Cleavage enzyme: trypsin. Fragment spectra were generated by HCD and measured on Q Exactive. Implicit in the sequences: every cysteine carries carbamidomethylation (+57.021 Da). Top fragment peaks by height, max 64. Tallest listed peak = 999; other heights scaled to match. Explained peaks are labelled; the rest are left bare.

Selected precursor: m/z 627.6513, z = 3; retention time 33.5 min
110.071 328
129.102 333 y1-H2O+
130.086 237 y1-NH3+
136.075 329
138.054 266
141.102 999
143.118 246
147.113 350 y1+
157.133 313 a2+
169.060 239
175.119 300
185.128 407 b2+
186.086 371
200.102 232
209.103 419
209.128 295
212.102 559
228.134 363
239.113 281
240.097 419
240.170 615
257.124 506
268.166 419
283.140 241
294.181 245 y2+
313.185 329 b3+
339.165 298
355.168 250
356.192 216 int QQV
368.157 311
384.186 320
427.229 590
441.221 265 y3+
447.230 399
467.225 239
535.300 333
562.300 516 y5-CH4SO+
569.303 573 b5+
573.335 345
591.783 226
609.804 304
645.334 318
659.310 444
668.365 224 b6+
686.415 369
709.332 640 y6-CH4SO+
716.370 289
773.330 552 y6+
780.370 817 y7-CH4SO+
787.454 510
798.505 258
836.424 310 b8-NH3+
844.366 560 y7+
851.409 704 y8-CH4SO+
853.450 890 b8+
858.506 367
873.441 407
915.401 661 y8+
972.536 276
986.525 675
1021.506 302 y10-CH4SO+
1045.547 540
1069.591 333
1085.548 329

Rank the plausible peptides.
  LAQQQVQGLAAM[Oxidation]GQM[Oxidation]FK (0.99)

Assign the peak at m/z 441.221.
That peak, m/z 441.221, is y3+: the last 3 residues (MFK), charge 1+.

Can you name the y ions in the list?
y1, y2, y3, y6, y7 and y8.

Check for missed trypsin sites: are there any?
No, none.